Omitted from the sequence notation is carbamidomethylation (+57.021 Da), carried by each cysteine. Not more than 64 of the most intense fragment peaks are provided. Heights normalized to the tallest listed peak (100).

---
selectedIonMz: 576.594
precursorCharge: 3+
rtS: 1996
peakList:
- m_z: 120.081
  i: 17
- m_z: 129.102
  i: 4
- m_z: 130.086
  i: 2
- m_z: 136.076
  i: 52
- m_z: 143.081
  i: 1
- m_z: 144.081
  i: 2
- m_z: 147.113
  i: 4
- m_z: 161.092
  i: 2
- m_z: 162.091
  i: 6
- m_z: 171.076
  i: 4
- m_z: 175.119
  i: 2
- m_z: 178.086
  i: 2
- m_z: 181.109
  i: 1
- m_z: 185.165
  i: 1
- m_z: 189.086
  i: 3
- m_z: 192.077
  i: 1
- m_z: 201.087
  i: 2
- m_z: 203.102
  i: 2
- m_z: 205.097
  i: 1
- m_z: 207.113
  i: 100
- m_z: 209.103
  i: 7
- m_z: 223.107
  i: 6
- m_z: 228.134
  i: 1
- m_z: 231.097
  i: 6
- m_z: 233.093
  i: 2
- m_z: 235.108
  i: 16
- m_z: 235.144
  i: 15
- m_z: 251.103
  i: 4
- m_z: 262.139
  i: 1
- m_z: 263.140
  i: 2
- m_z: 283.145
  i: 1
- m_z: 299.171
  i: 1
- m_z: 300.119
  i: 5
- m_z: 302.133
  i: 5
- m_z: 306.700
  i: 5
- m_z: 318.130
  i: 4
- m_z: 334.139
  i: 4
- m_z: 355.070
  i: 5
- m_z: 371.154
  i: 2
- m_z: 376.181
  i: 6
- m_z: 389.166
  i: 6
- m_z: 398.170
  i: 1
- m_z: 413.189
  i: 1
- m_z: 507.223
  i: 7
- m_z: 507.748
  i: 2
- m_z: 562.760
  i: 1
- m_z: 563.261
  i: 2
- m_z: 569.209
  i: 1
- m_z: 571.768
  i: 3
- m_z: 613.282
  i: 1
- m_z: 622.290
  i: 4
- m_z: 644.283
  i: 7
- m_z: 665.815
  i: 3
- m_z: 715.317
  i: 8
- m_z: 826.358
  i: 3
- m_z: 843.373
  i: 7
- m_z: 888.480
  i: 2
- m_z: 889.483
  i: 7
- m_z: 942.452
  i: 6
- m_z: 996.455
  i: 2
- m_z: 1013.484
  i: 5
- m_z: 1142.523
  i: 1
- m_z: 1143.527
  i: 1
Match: SFYSTEAVQAHMNDK (prob. 99%)
Modified residues: none
Share of listed intensity explained: 83%
Bond coverage: 13 of 14
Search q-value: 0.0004
Taxon: Homo sapiens
Precursor neutral mass: 1726.760 Da
Order not shown by the fragments: S1-F2
Explained peaks: {"207.113": "a(2)", "136.076": "imm Y", "120.081": "imm F", "235.108": "b(2)", "715.317": "y(6)", "644.283": "y(5)", "843.373": "y(7)", "507.223": "y(4)", "209.103": "AH internal", "389.166": "STEA internal", "376.181": "y(3)", "223.107": "YS-28 internal", "942.452": "y(8)", "231.097": "TE internal", "300.119": "STE-18 internal", "1013.484": "y(9)", "302.133": "TEA internal", "171.076": "ST-18 internal", "251.103": "YS internal", "622.290": "y(11)^2+", "147.113": "y(1)", "318.130": "STE internal", "129.102": "y(1)-18", "826.358": "y(7)-17", "571.768": "y(10)^2+", "189.086": "ST internal", "203.102": "TE-28 internal", "201.087": "EA internal", "233.093": "YS-18 internal", "996.455": "y(9)-17", "161.092": "ST-28 internal", "130.086": "y(1)-17", "613.282": "y(11)-18^2+", "262.139": "y(2)", "1143.527": "y(10) isotope", "1142.523": "y(10)", "228.134": "VQ internal", "398.170": "b(3)", "181.109": "AH-28 internal", "562.760": "y(10)-18^2+", "299.171": "AVQ internal", "413.189": "y(7)-18^2+"}

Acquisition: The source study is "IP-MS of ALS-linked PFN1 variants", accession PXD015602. Sample organism: Homo sapiens. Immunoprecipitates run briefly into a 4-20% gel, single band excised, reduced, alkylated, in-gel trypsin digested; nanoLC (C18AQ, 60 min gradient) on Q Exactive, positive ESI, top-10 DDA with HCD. The digest was prepared with trypsin. Precursors were fragmented using HCD; instrument: Q Exactive.